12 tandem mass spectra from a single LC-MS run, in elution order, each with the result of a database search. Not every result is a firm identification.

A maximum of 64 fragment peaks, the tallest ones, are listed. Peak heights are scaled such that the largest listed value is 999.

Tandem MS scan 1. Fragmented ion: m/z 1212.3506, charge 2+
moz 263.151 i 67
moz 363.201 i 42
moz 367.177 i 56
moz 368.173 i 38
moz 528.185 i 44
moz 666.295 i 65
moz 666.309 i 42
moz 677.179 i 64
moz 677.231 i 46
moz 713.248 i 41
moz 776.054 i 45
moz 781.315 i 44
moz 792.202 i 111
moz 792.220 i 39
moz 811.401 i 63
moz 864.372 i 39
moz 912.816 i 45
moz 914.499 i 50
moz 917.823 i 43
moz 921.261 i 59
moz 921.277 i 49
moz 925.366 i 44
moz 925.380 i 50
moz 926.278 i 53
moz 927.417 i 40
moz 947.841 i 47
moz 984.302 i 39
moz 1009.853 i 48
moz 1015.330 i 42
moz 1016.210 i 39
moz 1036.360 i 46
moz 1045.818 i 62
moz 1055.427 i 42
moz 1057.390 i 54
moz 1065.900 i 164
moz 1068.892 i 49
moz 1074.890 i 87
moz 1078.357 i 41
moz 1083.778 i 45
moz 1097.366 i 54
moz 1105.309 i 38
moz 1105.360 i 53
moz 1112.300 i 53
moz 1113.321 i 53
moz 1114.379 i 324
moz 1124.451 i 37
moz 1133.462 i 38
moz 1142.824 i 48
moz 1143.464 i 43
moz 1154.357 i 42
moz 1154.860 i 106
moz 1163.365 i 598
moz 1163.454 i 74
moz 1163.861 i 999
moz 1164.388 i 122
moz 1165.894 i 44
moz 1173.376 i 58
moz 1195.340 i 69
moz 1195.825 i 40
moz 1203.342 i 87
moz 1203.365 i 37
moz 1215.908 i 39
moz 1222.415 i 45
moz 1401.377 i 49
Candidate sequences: {"AEGHS(ph)DDES(ph)DS(ph)EGSDSESTSR": "55%"}
Precursor neutral mass: 2422.687 Da
Peak annotations: y3 (363.201) | y6 (666.309) | y9 (925.380) | y19^2+ (1112.300) | b7 (792.220) | b8 (921.261) | b10-H3PO4 (1105.309) | b12-H3PO4 (1401.377) | parent-H3PO4^2+ (1163.365) | parent-H2O^2+ (1203.342) | parent-H3PO4^2+ isotope (1163.861)

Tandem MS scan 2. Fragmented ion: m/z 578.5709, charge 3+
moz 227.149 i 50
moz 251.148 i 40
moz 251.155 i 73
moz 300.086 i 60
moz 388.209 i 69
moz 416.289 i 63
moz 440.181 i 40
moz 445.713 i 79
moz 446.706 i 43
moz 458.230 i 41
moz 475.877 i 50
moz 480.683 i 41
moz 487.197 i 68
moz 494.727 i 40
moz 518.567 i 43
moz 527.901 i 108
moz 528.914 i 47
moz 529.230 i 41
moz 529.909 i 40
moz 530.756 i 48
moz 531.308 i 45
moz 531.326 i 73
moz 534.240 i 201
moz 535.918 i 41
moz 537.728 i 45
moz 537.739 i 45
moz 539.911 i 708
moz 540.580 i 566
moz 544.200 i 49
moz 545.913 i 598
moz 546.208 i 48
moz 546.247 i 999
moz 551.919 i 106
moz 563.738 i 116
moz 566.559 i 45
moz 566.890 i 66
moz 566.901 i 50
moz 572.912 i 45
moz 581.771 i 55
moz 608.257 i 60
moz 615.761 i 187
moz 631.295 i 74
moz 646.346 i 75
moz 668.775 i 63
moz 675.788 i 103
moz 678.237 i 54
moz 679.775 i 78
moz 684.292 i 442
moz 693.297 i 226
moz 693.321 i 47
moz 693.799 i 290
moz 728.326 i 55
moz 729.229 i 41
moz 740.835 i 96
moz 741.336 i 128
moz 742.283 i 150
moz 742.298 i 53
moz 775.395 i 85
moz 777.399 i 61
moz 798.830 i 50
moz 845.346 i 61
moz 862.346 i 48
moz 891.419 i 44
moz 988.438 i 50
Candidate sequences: {"HLHSSS(ph)DDEDDRLK": "65%", "HLHS(ph)SSDDEDDRLK": "15%", "HLHSS(ph)SDDEDDRLK": "15%"}
Source protein: Serine/threonine-protein phosphatase 6 regulatory subunit 1 (PPP6R1, Q9UPN7)
Location: 526-539
Precursor neutral mass: 1732.691 Da
Peak annotations, taking the likeliest candidate: y4 (531.326) | y5 (646.346) | y6 (775.395) | y7^2+ (445.713) | y12^2+ (742.283) | y13^2+ (798.830) | b2 (251.148) | b3 (388.209) | y8-NH3 (988.438) | y9-H3PO4^2+ (537.739) | y12-H3PO4^2+ (693.297) | b6-H3PO4 (631.295) | parent-H3PO4^3+ (545.913) | parent-H3PO4^3+ isotope (546.247) | y12-H3PO4^2+ isotope (693.799)

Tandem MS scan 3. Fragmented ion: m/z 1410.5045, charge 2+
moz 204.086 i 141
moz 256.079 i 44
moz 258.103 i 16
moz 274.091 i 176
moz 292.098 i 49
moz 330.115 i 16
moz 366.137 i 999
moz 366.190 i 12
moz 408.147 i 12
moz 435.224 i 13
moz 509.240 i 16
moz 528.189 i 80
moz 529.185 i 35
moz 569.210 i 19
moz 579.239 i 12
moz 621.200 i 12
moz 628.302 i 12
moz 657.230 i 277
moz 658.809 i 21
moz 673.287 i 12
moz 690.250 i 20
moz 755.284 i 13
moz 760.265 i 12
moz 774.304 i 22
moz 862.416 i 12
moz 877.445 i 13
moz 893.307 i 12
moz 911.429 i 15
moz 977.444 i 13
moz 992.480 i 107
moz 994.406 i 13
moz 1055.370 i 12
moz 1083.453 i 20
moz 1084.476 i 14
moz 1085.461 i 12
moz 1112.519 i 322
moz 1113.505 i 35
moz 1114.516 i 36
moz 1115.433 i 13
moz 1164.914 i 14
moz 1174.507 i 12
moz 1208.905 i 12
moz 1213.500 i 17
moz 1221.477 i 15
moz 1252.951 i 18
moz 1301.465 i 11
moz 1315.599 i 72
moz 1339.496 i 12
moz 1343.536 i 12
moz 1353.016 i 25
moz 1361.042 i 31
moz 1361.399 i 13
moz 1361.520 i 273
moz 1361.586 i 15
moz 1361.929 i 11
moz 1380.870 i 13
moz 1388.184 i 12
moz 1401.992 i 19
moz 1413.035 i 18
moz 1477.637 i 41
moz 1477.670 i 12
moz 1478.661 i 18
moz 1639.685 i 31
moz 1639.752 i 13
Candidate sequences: {"AFGESSTES(ph)DEEEEEGC(cam)GHTHC(cam)VR picked at isotope +1": "25%", "AFGESST(ph)ESDEEEEEGC(cam)GHTHC(cam)VR picked at isotope +1": "20%", "AFGESS(ph)TESDEEEEEGC(cam)GHTHC(cam)VR picked at isotope +1": "5%", "AFGESSTESDEEEEEGC(cam)GHT(ph)HC(cam)VR picked at isotope +1": "5%"}
Precursor neutral mass: 2818.994 Da (M+1 peak)
Peak annotations, taking the likeliest candidate: y9 (1083.453) | b6 (579.239) | y19-H3PO4^2+ (1115.433) | parent-H3PO4^2+ (1361.042)

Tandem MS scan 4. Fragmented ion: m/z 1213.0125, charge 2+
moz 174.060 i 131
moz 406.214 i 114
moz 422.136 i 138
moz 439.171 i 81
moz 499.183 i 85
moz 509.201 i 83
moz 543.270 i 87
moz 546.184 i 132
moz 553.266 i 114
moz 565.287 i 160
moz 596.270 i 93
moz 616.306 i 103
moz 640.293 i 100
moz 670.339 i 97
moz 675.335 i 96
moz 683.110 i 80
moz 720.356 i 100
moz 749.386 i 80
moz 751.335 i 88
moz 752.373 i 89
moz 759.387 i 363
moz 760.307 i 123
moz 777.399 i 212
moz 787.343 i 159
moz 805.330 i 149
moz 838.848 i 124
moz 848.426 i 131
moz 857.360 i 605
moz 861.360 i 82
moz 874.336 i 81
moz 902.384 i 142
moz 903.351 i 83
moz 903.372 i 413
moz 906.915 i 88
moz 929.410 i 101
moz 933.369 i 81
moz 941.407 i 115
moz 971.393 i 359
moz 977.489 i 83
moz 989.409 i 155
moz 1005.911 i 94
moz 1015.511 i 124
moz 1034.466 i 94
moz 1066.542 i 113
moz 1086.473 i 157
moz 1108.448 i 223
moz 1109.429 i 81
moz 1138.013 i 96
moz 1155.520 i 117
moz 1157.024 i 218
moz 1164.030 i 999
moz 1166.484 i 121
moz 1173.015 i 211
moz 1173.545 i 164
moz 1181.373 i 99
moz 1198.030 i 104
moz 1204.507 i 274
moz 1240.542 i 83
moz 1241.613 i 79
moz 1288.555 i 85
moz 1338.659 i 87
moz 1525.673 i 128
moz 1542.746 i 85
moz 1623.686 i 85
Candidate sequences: {"PLEGSSSEDSPPEGQAPPSHS(ph)PR": "90%"}
Formula: C97H150N29O42P
Monoisotopic mass: 2424.0231 Da
Source protein: General transcription factor 3C polypeptide 1 (GTF3C1, Q12789)
Location: 1836-1858
Precursor neutral mass: 2424.010 Da
Peak annotations: y3 (439.171) | y6 (760.307) | y7 (857.360) | y18^2+ (971.393) | b8 (787.343) | b9 (902.384) | b10 (989.409) | b11 (1086.473) | y3-NH3 (422.136) | y5-H3PO4 (565.287) | y7-H3PO4 (759.387) | y10-H3PO4 (1015.511) | y12-H3PO4 (1241.613) | y13-H3PO4 (1338.659) | y19-H2O^2+ (1005.911) | b6-H2O (553.266) | b7-H2O (640.293) | parent-H3PO4^2+ (1164.030) | parent-NH3^2+ (1204.507)

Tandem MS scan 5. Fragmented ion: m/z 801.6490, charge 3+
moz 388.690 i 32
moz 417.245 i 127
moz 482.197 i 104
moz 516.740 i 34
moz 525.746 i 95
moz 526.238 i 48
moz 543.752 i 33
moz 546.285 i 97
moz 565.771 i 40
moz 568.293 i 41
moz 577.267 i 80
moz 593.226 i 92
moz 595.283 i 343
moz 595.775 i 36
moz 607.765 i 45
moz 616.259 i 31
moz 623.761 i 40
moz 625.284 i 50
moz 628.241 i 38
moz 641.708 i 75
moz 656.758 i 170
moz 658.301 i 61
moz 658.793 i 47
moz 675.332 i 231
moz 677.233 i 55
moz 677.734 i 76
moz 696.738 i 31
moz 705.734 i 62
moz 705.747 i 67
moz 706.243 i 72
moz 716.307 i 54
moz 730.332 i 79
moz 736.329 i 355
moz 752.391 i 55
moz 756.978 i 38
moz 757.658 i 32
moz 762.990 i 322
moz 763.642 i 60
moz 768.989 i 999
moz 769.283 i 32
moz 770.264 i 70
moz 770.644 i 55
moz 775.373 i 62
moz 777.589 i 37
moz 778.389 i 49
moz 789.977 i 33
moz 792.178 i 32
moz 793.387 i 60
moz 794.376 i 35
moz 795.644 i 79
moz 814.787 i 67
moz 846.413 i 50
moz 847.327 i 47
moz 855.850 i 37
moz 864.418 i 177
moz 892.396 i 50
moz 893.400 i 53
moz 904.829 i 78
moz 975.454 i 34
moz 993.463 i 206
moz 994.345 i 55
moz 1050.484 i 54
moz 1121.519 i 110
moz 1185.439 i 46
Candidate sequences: {"ESQHIPTAEGAS(ph)GS(ph)N(deam)TEEEIR": "90%"}
Formula: C90H145N27O46P2
Monoisotopic mass: 2401.9312 Da
Source protein: KN motif and ankyrin repeat domain-containing protein 2 (KANK2, Q63ZY3)
Location: 567-587
Precursor neutral mass: 2401.925 Da
Peak annotations: y3 (417.245) | y4 (546.285) | y5 (675.332) | y6^2+ (388.690) | y10^2+ (641.708) | y11^2+ (677.233) | y12^2+ (705.747) | y13^2+ (770.264) | y16^2+ (904.829) | b4 (482.197) | b5 (595.283) | b7 (793.387) | b8 (864.418) | b9 (993.463) | b10 (1050.484) | b10^2+ (525.746) | b11 (1121.519) | y5-NH3 (658.301) | y11-H3PO4^2+ (628.241) | y12-H3PO4^2+ (656.758) | y12-H2O^2+ (696.738) | y16-H3PO4^2+ (855.850) | b5-H2O (577.267) | b7-H2O (775.373) | b8-H2O (846.413) | b9-H2O (975.454) | b10-H2O^2+ (516.740) | b12-H3PO4^2+ (595.775) | parent-H3PO4^3+ (768.989) | parent-H2O^3+ (795.644) | y11^2+ isotope (677.734) | y12^2+ isotope (706.243)

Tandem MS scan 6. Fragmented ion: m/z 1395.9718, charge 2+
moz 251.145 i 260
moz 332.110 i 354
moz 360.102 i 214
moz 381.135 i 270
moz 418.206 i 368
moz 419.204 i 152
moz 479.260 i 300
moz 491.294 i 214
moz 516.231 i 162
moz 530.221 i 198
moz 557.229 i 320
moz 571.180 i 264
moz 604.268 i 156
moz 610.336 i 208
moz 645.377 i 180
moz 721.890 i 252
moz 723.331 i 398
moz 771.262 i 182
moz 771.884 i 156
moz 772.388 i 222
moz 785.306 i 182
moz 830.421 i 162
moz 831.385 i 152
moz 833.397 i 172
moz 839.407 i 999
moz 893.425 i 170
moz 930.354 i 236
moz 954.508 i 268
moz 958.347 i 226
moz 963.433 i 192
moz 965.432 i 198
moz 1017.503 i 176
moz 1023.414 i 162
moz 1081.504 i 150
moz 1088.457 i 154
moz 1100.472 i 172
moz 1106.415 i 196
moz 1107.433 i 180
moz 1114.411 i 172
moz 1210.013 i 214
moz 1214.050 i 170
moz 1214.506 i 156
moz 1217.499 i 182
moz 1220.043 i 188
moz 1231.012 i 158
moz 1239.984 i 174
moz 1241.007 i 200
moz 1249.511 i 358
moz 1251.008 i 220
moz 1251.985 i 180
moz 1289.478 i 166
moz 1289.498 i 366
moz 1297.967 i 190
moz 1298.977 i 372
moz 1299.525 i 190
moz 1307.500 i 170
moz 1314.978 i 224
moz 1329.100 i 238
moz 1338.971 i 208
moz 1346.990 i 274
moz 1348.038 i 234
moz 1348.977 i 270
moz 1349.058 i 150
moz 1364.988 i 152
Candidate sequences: {"IHDLEDDLEM(ox)SS(ph)DAS(ph)DAS(ph)GEEGGR": "20%", "IHDLEDDLEM(ox)S(ph)S(ph)DAS(ph)DASGEEGGR": "10%", "IHDLEDDLEM(ox)S(ph)S(ph)DASDAS(ph)GEEGGR": "5%", "IHDLEDDLEM(ox)S(ph)SDAS(ph)DAS(ph)GEEGGR": "5%"}
Precursor neutral mass: 2789.929 Da
Peak annotations, taking the likeliest candidate: y4 (418.206) | y6 (604.268) | y7 (771.262) | b2 (251.145) | b4 (479.260) | b6 (723.331) | y5-NH3 (530.221) | parent-H3PO4^2+ (1346.990)

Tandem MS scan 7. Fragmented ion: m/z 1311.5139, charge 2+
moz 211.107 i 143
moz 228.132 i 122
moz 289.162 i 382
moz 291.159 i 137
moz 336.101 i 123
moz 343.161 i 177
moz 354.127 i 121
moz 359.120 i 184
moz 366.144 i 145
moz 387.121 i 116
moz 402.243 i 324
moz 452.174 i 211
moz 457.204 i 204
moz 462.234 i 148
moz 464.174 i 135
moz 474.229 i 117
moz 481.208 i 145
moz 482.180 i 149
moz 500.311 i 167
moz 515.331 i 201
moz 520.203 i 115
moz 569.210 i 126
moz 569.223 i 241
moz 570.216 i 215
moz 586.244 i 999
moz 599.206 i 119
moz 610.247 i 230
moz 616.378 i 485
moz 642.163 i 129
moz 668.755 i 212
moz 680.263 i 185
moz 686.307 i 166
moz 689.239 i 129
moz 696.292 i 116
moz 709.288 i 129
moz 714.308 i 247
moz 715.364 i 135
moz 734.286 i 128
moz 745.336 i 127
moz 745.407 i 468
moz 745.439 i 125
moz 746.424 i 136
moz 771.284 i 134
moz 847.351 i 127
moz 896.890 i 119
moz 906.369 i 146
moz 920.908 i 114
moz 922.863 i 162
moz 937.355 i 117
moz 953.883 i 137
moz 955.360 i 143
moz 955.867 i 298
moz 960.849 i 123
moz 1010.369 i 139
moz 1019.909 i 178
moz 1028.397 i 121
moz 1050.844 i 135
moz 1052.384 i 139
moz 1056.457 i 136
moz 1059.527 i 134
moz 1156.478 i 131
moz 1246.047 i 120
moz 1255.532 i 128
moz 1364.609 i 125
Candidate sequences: {"NLDNEQPDYDM(ox)DS(ph)EDETLLNR": "98%"}
Formula: C102H157N28O49PS
Monoisotopic mass: 2621.0113 Da
Source protein: Enhancer of polycomb homolog 2 (EPC2, Q52LR7)
Location: 107-127
Precursor neutral mass: 2621.013 Da
Peak annotations: y2 (289.162) | y3 (402.243) | y4 (515.331) | y5 (616.378) | y6 (745.407) | y9 (1156.478) | b2 (228.132) | b3 (343.161) | b4 (457.204) | b5 (586.244) | b6 (714.308) | y16-NH3^2+ (1010.369) | b2-NH3 (211.107) | b5-NH3 (569.223) | b6-H2O (696.292) | a6 (686.307) | int(DNE) (359.120)

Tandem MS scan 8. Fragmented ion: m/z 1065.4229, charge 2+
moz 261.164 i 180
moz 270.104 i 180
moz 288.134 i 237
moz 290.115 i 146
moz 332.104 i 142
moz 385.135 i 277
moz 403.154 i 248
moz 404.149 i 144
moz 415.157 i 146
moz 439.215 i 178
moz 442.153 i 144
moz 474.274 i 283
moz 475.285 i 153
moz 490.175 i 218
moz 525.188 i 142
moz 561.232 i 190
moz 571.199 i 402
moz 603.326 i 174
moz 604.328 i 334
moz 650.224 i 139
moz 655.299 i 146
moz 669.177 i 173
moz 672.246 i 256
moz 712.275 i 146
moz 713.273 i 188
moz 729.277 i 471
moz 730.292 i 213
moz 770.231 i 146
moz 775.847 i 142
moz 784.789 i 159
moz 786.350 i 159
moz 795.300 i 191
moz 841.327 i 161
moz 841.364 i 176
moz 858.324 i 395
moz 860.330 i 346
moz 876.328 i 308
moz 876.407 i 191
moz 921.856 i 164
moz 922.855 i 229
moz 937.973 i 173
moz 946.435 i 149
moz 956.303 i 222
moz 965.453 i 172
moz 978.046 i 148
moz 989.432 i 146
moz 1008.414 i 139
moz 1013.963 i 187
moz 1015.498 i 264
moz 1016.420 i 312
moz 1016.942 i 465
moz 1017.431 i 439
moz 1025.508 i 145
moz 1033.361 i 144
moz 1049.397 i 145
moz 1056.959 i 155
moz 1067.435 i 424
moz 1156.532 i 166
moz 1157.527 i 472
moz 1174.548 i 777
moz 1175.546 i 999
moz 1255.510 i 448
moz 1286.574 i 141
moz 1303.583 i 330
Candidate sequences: {"WTGEDS(ph)AEPNSDSAEWIR": "70%"}
Precursor neutral mass: 2128.831 Da
Peak annotations: y3 (474.274) | y4 (603.326) | y7 (876.407) | y10 (1174.548) | y11 (1303.583) | y16^2+ (921.856) | b2 (288.134) | b8 (956.303) | y8-NH3 (946.435) | y10-H2O (1156.532) | y10-NH3 (1157.527) | y11-NH3 (1286.574) | b7-H3PO4 (729.277) | b8-H3PO4 (858.324) | parent-H3PO4^2+ (1016.420) | y10 isotope (1175.546)

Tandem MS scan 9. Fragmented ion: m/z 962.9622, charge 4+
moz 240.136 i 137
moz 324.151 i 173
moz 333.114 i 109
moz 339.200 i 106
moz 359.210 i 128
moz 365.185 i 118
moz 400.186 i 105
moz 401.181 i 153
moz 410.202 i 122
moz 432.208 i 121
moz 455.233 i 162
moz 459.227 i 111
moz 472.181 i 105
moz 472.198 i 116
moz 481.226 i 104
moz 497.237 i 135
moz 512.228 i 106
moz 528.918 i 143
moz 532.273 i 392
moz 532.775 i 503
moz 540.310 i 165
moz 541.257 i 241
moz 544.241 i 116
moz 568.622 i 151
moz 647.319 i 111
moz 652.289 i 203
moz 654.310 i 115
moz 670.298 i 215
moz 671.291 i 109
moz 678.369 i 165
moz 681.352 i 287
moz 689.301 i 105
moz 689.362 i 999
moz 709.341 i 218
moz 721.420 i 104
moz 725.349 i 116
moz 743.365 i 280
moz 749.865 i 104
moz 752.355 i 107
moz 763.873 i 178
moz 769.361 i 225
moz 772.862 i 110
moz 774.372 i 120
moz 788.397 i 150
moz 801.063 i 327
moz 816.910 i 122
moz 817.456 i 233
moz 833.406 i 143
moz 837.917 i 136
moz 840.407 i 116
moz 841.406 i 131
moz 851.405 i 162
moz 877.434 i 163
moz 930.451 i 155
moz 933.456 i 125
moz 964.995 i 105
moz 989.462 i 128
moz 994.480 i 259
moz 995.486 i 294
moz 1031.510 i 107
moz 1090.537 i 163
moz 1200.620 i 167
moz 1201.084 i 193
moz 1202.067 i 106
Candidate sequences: {"IFPPETSASVAAT(ph)PPPSTASAPAAVNSSASADKPLSNMK picked at isotope +1": "30%", "IFPPETSASVAATPPPS(ph)TASAPAAVNSSASADKPLSNMK picked at isotope +1": "10%", "IFPPETSASVAATPPPSTAS(ph)APAAVNSSASADKPLSNMK picked at isotope +1": "5%"}
Precursor neutral mass: 3847.820 Da (M+1 peak)
Peak annotations, taking the likeliest candidate: y6 (689.362) | y7 (817.456) | y10 (1090.537) | y14^2+ (725.349) | b9 (930.451)

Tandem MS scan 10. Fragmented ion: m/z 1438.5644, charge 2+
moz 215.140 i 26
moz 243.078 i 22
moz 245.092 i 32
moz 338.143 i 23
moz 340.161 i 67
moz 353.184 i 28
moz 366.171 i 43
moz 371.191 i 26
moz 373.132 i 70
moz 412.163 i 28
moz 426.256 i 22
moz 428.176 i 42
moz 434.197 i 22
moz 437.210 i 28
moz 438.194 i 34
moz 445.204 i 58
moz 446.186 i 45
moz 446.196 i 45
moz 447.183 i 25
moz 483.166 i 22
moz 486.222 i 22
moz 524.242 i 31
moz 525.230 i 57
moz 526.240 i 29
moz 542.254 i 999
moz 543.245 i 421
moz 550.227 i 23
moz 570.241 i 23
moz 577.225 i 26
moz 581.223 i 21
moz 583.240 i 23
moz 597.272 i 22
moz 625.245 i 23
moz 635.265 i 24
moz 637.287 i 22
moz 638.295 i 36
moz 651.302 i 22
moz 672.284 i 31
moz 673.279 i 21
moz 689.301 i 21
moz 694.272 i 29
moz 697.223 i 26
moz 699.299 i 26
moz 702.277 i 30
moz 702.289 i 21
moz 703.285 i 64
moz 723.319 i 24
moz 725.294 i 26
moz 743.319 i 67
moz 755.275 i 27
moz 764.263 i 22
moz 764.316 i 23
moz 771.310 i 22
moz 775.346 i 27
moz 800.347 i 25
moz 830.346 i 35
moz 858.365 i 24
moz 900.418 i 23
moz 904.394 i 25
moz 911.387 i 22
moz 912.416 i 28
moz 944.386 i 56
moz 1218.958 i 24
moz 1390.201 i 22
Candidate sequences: {"DGAELGEAGGSTPNTVT(ph)MEM(ox)QC(cam)PPGNAS picked at isotope +2": "25%", "DGAELGEAGGST(ph)PNTVTMEM(ox)QC(cam)PPGNAS picked at isotope +2": "20%", "DGAELGEAGGSTPNT(ph)VTMEM(ox)QC(cam)PPGNAS picked at isotope +2": "20%", "DGAELGEAGGST(ph)PNTVTM(ox)EMQC(cam)PPGNAS picked at isotope +2": "20%"}
Source protein: Mas-related G-protein coupled receptor member F (MRGPRF, Q96AM1)
Location: 316-343
Precursor neutral mass: 2875.114 Da (M+2 peak)
Peak annotations, taking the likeliest candidate: y5 (445.204) | y6 (542.254) | y7 (702.289) | y8 (830.346) | b4 (373.132) | b5 (486.222) | b6 (543.245) | b7 (672.284) | b8 (743.319) | b9 (800.347) | b11 (944.386) | y5-NH3 (428.176) | y6-H2O (524.242) | b6-H2O (525.230) | int(PGNA) (340.161) | int(GAEL) (371.191) | int(C(cam)PPG) (412.163)

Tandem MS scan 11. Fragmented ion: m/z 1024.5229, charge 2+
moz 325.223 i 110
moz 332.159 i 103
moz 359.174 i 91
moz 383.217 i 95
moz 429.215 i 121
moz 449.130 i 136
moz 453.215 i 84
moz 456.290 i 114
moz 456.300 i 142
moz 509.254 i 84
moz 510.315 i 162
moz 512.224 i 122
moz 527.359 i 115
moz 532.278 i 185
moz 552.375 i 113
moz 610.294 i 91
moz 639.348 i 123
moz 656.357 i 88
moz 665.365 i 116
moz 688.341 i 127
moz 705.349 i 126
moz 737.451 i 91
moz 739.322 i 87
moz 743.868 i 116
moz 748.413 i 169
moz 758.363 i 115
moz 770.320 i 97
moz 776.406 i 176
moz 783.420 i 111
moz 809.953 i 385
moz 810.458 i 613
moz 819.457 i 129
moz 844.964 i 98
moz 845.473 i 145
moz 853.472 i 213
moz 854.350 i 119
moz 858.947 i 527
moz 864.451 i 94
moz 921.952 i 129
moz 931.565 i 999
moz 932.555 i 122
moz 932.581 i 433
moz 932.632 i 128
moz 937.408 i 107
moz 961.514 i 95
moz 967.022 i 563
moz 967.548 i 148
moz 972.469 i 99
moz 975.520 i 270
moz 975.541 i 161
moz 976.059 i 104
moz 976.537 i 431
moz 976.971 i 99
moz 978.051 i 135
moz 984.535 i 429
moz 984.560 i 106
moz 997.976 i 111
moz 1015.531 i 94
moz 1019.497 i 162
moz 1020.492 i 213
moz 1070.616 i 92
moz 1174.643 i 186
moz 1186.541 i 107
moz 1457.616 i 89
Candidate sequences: {"PFSPPIHS(ph)SSPPPIAPLAR": "45%", "PFSPPIHSSS(ph)PPPIAPLAR": "30%", "PFSPPIHSS(ph)SPPPIAPLAR": "15%"}
Source protein: SH3-containing GRB2-like protein 3-interacting protein 1 (SGIP1, Q9BQI5)
Location: 484-502
Precursor neutral mass: 2047.031 Da
Peak annotations, taking the likeliest candidate: y4 (456.290) | y9 (931.565) | y13^2+ (705.349) | y16^2+ (858.947) | b3 (332.159) | b4 (429.215) | b6 (639.348) | b7 (776.406) | y12-H3PO4 (1174.643) | y13-H3PO4^2+ (656.357) | y16-H3PO4^2+ (809.953) | y17-H3PO4^2+ (853.472) | b10-H3PO4 (1019.497) | a7 (748.413) | parent-H3PO4^2+ (975.541) | y16-H3PO4^2+ isotope (810.458)

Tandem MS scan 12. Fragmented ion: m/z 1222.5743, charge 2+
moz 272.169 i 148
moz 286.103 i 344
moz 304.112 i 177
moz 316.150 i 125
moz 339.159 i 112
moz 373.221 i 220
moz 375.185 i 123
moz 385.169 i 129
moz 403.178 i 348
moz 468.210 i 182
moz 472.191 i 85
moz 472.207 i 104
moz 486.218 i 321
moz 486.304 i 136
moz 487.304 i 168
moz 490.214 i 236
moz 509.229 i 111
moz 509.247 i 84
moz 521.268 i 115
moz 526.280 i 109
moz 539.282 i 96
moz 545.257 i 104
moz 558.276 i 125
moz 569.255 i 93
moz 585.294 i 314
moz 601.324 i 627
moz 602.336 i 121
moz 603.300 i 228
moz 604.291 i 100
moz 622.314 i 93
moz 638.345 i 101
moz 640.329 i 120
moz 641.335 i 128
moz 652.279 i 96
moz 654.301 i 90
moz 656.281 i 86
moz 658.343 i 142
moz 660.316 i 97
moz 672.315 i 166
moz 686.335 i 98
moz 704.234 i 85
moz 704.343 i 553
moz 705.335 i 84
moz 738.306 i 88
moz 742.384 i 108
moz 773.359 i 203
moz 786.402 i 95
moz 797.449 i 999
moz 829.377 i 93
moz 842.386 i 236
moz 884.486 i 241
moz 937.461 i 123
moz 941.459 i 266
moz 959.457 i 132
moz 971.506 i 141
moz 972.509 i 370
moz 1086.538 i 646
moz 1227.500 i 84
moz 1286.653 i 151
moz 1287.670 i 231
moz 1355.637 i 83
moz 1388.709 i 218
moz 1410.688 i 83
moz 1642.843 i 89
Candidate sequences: {"SSEVSLTSS(ph)VTSLDSSPVDLTPR": "50%", "SSEVSLTS(ph)SVTSLDSSPVDLTPR": "30%", "SSEVSLTSSVT(ph)SLDSSPVDLTPR": "10%"}
Source protein: 5'-AMP-activated protein kinase catalytic subunit alpha-1 (PRKAA1, Q13131)
Location: 516-538
Precursor neutral mass: 2443.134 Da
Peak annotations, taking the likeliest candidate: y2 (272.169) | y3 (373.221) | y4 (486.304) | y5 (601.324) | y7 (797.449) | y8 (884.486) | y9 (971.506) | y10 (1086.538) | y12 (1286.653) | b3 (304.112) | b4 (403.178) | b5 (490.214) | b6 (603.300) | b7 (704.343) | y16-H3PO4 (1642.843) | y19-H3PO4^2+ (972.509) | b3-H2O (286.103) | b4-H2O (385.169) | b5-H2O (472.207) | b6-H2O (585.294) | b7-H2O (686.335) | b8-H2O (773.359) | b10-H3PO4 (959.457) | b12-H2O (1227.500) | a4 (375.185) | int(SEV) (316.150)

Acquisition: The sample material stems from Homo sapiens. Enzyme used for proteolysis: trypsin. For these measurements the instrument was autoflex.